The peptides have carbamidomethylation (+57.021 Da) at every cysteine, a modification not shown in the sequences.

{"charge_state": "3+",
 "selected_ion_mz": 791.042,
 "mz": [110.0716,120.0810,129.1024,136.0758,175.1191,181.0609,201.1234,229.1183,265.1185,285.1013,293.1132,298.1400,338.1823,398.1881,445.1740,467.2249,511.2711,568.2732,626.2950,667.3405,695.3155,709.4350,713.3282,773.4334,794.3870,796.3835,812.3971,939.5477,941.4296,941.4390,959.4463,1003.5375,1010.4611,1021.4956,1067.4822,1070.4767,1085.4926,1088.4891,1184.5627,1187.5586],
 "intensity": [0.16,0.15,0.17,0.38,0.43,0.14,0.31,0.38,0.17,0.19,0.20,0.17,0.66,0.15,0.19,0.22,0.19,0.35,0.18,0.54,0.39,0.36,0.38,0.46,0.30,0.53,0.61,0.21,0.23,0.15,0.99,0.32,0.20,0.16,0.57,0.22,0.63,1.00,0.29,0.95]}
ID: HM(ox)IIDSVESGVVEYEVTEYR
Confidence: 99%
Next best: none found
Modified residues: oxidation on M2; Chemical formula: C103H159N25O37S; Intensity explained: 83%; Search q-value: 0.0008; Source protein: H/ACA ribonucleoprotein complex non-core subunit NAF1 (LOC118272235, A0A2H1WCT7); Protein's organism: Spodoptera frugiperda; Neutral mass: 2370.104 Da; Order taken from the database: H1-M2, S9-G10
Annotated peaks:
mz,ion
175.1191,y1
338.1823,y2
467.2249,y3
568.2732,y4
667.3405,y5
796.3835,y6
959.4463,y7
1088.4891,y8
1187.5586,y9
285.1013,b2
398.1881,b3
511.2711,b4
626.2950,b5
713.3282,b6
812.3971,b7
941.4390,b8
1085.4926,b10
1184.5627,b11
1070.4767,y8-H2O
695.3155,b6-H2O
794.3870,b7-H2O
1010.4611,b9-H2O
1021.4956,b10-CH4SO
1067.4822,b10-H2O
201.1234,internal VT
229.1183,internal ID
265.1185,internal EY-CO
293.1132,internal EY
110.0716,immonium H
136.0758,immonium Y

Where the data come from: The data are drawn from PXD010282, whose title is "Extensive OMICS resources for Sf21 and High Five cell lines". The study covers Spodoptera frugiperda and Trichoplusia ni. Experimental condition: strain: Sf21; material: cells; extract: tryptic peptides, high pH reversed-phase prefractionated; method: MaxQuant Andromeda peak list, HCD FTMS. Proteins were proteolysed with trypsin. The software merged each recognised isotope cluster into one peak at charge 1.